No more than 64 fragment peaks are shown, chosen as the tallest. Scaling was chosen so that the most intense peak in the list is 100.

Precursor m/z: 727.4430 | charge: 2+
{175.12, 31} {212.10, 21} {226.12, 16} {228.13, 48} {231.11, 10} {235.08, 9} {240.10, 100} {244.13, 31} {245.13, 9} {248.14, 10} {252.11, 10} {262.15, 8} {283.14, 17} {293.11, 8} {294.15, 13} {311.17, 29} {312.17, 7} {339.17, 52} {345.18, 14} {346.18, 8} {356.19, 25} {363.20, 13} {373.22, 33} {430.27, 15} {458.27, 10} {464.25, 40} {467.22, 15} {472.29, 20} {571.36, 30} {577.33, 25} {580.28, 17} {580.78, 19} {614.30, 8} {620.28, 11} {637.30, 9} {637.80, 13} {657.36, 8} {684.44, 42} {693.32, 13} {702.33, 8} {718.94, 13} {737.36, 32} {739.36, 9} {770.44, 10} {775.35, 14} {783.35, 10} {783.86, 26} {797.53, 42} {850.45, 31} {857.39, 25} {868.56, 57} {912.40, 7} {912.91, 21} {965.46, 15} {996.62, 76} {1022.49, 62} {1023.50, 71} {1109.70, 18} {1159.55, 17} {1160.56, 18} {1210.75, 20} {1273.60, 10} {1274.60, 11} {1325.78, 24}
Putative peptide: KDTIQALIVVPTR
Match confidence: 99%
Formula: C65H116N18O19; Explained intensity: 36%; Backbone bonds with an ion: 11 of 12; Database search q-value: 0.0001; Protein: RNA helicase (A0A8R2LZM7); Position in protein: 123-135; Taxon: Bombyx mori; Observed mass: 1452.871 Da; Order taken from the database: P11-T12
What each peak is: {"175.12": "y1", "226.12": "b2-18", "244.13": "b2", "345.18": "b3", "356.19": "y3-17", "373.22": "y3", "430.27": "a4", "458.27": "b4", "472.29": "y4", "571.36": "y5", "657.36": "b6", "684.44": "y6", "770.44": "b7", "797.53": "y7", "868.56": "y8", "996.62": "y9", "1109.70": "y10", "1210.75": "y11", "1325.78": "y12"}

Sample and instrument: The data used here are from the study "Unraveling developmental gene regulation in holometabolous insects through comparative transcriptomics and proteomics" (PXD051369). The sample originates from Bombyx mori. The sample: material: whole animal; time: egg, freshly laid (white); stage: egg. The protease used was trypsin. Instrument = Orbitrap Exploris 480; fragmentation = HCD.